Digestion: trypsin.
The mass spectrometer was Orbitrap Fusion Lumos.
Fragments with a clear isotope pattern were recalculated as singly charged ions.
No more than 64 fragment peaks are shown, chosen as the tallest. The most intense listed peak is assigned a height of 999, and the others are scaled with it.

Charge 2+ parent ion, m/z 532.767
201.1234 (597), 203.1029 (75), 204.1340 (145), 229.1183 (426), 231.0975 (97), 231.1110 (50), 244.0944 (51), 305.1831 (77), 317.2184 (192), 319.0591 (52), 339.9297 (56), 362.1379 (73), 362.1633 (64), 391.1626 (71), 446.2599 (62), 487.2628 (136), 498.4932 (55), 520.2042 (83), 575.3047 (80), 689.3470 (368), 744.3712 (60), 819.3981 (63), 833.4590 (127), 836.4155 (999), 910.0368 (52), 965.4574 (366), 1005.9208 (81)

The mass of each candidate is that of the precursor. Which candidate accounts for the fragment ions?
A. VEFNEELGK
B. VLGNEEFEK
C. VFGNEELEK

Candidate A, VEFNEELGK. The counts of b and y ions that match are 8 for A, 1 for B and 1 for C.

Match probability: 99%
Identified fragments: y7 at 836.4155; a2 at 201.1234; b2 at 229.1183; y6 at 689.3470; y8 at 965.4574; y3 at 317.2184; y2 at 204.1340; internal-EFNE at 520.2042; y5 at 575.3047; internal-EFN at 391.1626; y4 at 446.2599; internal-NE at 244.0944